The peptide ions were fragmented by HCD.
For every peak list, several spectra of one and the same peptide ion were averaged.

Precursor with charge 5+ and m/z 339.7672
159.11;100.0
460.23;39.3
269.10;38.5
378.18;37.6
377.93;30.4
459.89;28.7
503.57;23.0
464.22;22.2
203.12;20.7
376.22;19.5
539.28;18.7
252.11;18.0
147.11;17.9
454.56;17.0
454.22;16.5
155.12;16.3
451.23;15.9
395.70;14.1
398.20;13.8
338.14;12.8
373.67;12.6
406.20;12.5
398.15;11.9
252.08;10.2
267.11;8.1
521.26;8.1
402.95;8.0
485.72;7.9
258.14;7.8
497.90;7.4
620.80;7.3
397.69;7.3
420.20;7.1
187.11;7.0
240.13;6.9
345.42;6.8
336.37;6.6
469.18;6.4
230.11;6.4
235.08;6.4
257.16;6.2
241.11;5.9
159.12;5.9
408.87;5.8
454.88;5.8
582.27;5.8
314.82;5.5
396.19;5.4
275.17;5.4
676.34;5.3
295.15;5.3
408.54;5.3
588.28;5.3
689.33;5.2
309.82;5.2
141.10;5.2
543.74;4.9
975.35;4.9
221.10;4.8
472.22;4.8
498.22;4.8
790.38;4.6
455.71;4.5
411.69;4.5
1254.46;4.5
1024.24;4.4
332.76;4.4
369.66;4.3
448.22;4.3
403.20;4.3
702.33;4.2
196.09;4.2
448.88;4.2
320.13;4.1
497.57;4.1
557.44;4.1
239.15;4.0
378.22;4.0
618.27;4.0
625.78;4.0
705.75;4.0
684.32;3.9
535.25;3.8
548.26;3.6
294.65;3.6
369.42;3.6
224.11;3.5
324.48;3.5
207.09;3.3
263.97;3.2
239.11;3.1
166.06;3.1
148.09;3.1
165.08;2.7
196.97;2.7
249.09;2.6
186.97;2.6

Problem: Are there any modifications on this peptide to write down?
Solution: No, none to report.

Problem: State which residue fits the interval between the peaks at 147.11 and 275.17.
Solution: The two peaks differ by 128.06; this matches glutamine (Q), residue mass 128.06.

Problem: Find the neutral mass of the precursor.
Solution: The m/z less the proton mass (1.00728), all multiplied by 5, is 1693.800 Da.

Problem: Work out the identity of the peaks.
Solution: {"y1 +K": 147.11, "y2 +Q": 275.17, "y3 +T": 376.22, "y4 +Y": 539.28, "y5 +H": 676.34, "y6 +N": 790.38, "y6^2+": 395.70, "y7^2+ +H": 464.22, "y7^3+": 309.82, "y10^2+ +EAL": 620.80, "y11^2+ +H": 689.33, "y11^3+": 459.89, "y12^3+ +M": 503.57, "b2 +SV": 187.11, "y2-H2O": 257.16, "y2-NH3": 258.14, "y4-H2O": 521.26, "y7-NH3^2+": 455.71, "a2": 159.11, "precursor-NH3^5+": 336.37, "int(HEA-H2O)": 320.13, "int(HEA)": 338.14, "int(MHE)": 398.15, "int(HEAL)": 451.23, "int(MHEA)": 469.18, "y6^2+ 13C": 396.19, "y11^3+ 13C": 460.23}

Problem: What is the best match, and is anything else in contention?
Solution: SVMHEALHNHYTQK
Match confidence: confident
Alternatives: none

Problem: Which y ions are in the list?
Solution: y1, y2, y3, y4, y5, y6, y7, y10, y11 and y12.